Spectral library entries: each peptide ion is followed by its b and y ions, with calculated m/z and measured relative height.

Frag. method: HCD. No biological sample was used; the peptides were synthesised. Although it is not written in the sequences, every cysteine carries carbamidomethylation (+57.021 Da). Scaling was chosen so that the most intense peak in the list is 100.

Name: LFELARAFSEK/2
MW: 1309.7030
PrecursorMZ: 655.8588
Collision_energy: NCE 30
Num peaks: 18
147.113 51 y1
261.160 60 b2
276.155 18 y2
363.187 26 y3
390.202 25 b3
461.261 10 y8²⁺
525.783 26 y9²⁺
581.293 13 y5
599.317 70 y10²⁺
737.394 18 y6
801.462 13 b7
808.431 27 y7
921.515 48 y8
948.530 23 b8
1035.562 27 b9
1050.558 100 y9
1164.605 53 b10
1197.626 18 y10

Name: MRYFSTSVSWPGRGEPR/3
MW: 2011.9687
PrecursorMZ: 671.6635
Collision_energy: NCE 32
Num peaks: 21
175.119 11 y1
272.172 100 y2
288.149 4 b2
384.709 3 y7²⁺
458.236 2 y4
477.749 2 y8²⁺
614.315 2 y11²⁺
664.839 3 y12²⁺
708.355 9 y13²⁺
768.411 2 y7
778.377 2 b13²⁺
781.889 6 y14²⁺
786.360 1 b6
806.888 2 b14²⁺
863.421 13 y15²⁺
871.409 63 b15²⁺
873.392 4 b7
919.936 2 b16²⁺
972.461 2 b8
1059.493 5 b9
1245.572 2 b10

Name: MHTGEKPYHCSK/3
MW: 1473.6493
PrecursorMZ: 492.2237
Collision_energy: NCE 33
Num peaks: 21
147.113 12 y1
234.145 10 y2
266.121 3 y4²⁺
269.107 100 b2
370.154 8 b3
394.175 28 y3
396.179 28 y6²⁺
460.226 14 y7²⁺
524.748 2 y8²⁺
531.234 31 y4
541.248 2 b9²⁺
553.258 21 y9²⁺
556.218 7 b5
603.782 73 y10²⁺
664.779 2 b11²⁺
672.312 19 y11²⁺
684.313 3 b6
694.298 16 y5
791.350 61 y6
919.445 5 y7
1105.510 3 y9

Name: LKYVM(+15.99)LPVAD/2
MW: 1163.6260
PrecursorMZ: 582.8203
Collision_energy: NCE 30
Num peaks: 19
134.045 49 y1
205.082 100 y2
242.186 12 b2
304.150 3 y3
326.180 3 b5²⁺
382.722 14 b6²⁺
401.203 51 y4
405.250 6 b3
431.249 33 b7²⁺
480.783 4 b8²⁺
504.318 5 b4
514.287 13 y5
651.353 15 b5
661.323 3 y6
764.438 69 b6
861.490 6 b7
960.559 55 b8
1031.596 6 b9
1051.549 1 y9

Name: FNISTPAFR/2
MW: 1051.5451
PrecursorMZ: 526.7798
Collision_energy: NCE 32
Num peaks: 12
175.119 6 y1
245.642 2 y4²⁺
262.119 100 b2
322.187 1 y2
375.203 6 b3
393.224 1 y3
490.277 42 y4
591.325 26 y5
660.335 3 b6
678.357 91 y6
791.441 47 y7
905.484 8 y8

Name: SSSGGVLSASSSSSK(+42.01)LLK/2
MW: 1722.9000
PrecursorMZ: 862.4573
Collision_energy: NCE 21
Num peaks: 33
147.113 9 y1
260.197 9 y2
373.281 10 y3
376.146 6 b5
475.215 36 b6
543.386 4 y4
588.299 36 b7
625.354 1 y12²⁺
630.419 6 y5
674.888 1 y13²⁺
675.331 17 b8
676.320 4 b15²⁺
703.398 1 y14²⁺
717.451 11 y6
731.909 8 y15²⁺
746.368 18 b9
775.425 23 y16²⁺
789.404 3 b17²⁺
804.483 17 y7
818.941 2 y17²⁺
833.400 12 b10
891.515 28 y8
920.432 4 b11
978.547 72 y9
1007.464 2 b12
1049.584 56 y10
1136.616 100 y11
1249.700 85 y12
1348.768 5 y13
1351.634 4 b15
1405.790 3 y14
1464.718 4 b16
1577.802 7 b17

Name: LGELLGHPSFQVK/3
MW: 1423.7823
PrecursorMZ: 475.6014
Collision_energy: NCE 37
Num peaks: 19
147.113 19 y1
171.113 24 b2
246.181 13 y2
300.155 35 b3
353.200 4 y6²⁺
374.240 6 y3
413.239 4 b4
421.730 10 y7²⁺
450.240 6 y8²⁺
506.782 8 y9²⁺
521.308 9 y4
563.324 5 y10²⁺
608.340 15 y5
656.356 6 y12²⁺
705.393 100 y6
842.452 5 y7
899.473 21 y8
1012.557 7 y9
1125.641 2 y10

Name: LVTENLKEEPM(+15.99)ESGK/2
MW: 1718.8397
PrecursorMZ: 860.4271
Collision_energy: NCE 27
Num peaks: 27
147.113 6 y1
204.134 8 y2
213.160 21 b2
291.166 30 y3
314.207 6 b3
420.209 7 y4
443.250 4 b4
557.293 14 b5
639.306 10 y11²⁺
664.297 56 y6
670.377 13 b6
703.827 11 y12²⁺
715.348 6 b12²⁺
754.351 100 y13²⁺
793.340 19 y7
798.472 8 b7
803.885 16 y14²⁺
922.382 41 y8
927.515 16 b8
1050.477 45 y9
1056.557 47 b9
1163.561 13 y10
1277.604 16 y11
1300.645 4 b11
1406.647 6 y12
1429.688 9 b12
1507.694 11 y13

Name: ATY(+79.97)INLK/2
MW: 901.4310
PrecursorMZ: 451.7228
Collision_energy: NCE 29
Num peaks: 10
147.113 45 y1
173.092 25 b2
260.197 16 y2
374.240 30 y3
416.122 6 b3
416.204 64 y6²⁺
487.324 39 y4
643.249 7 b5
730.354 100 y5
831.401 37 y6

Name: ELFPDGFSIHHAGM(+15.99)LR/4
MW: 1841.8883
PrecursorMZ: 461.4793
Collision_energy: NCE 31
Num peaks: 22
175.119 12 y1
243.134 21 b2
279.810 2 y7³⁺
288.203 7 y2
350.682 68 y6²⁺
390.202 4 b3
419.211 72 y7²⁺
435.238 2 y3
452.887 5 y12³⁺
475.753 12 y8²⁺
485.238 91 y13³⁺
492.260 32 y4
519.269 61 y9²⁺
534.261 6 y14³⁺
563.297 56 y5
592.803 15 y10²⁺
621.314 69 y11²⁺
659.304 5 b6
678.828 100 y12²⁺
700.356 61 y6
727.354 24 y13²⁺
837.415 21 y7

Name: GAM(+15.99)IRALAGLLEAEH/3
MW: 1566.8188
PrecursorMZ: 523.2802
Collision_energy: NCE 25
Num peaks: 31
129.066 10 b2
156.077 32 y1
273.147 4 b5²⁺
276.101 8 b3
285.119 10 y2
299.645 53 y5²⁺
308.665 10 b6²⁺
356.156 30 y3
365.207 25 b7²⁺
384.698 9 y7²⁺
400.726 27 b8²⁺
420.217 10 y8²⁺
429.237 35 b9²⁺
485.199 97 y4
485.779 41 b10²⁺
542.321 10 b11²⁺
545.286 5 b5
590.328 8 y11²⁺
598.283 100 y5
606.842 3 b12²⁺
616.324 14 b6
646.870 18 y12²⁺
711.367 10 y6
720.387 30 y13²⁺
729.408 20 b7
768.389 32 y7
800.445 16 b8
839.426 17 y8
857.466 43 b9
970.550 31 b10
1083.634 1 b11

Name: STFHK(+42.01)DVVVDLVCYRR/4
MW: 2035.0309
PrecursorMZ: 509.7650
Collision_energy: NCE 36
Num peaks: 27
175.119 18 y1
189.087 8 b2
327.661 5 y4²⁺
336.155 1 b3
377.195 9 y5²⁺
379.677 8 b6²⁺
429.211 2 b7²⁺
433.737 100 y6²⁺
473.214 8 b4
491.250 61 y7²⁺
494.283 5 y3
540.785 97 y8²⁺
567.635 14 y13³⁺
590.319 41 y9²⁺
616.658 3 y14³⁺
639.853 14 y10²⁺
643.320 7 b5
654.314 8 y4
697.366 16 y11²⁺
753.382 4 y5
758.347 46 b6
782.419 22 y12²⁺
850.949 3 y13²⁺
857.415 26 b7
866.466 3 y6
956.484 5 b8
981.493 1 y7

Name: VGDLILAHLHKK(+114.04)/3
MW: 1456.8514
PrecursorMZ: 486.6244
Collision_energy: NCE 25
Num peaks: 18
157.097 7 b2
261.156 3 y1
272.124 7 b3
385.208 2 b4
388.730 2 y5²⁺
389.251 3 y2
424.248 3 y6²⁺
480.791 12 y7²⁺
498.292 1 b5
526.310 3 y3
537.333 19 y8²⁺
593.875 14 y9²⁺
639.394 2 y4
651.388 37 y10²⁺
679.899 100 y11²⁺
776.453 3 y5
847.490 3 y6
960.574 2 y7